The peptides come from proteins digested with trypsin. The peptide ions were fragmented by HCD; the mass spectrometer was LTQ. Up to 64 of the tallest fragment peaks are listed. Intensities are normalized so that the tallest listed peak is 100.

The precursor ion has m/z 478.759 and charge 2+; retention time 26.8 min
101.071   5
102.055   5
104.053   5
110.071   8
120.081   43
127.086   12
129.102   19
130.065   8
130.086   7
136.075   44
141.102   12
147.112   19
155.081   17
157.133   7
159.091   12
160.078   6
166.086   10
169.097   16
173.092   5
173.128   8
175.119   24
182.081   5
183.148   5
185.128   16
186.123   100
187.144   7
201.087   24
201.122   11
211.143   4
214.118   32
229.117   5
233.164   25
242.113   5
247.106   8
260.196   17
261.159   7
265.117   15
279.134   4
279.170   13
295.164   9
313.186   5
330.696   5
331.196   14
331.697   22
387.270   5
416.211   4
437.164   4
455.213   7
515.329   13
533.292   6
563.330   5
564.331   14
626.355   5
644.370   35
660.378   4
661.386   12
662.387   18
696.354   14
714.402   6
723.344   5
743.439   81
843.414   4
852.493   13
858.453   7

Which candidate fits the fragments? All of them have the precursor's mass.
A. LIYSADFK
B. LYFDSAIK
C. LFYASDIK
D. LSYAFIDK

C fits best.

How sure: near certain, 99%
Peaks accounted for: y1 147.112, y2 260.196, y5 533.292, y6 696.354, y7 843.414, b2 261.159, y1-18 129.102, y1-17 130.086, a2 233.164, int YASD 437.164, F immonium 120.081, Y immonium 136.075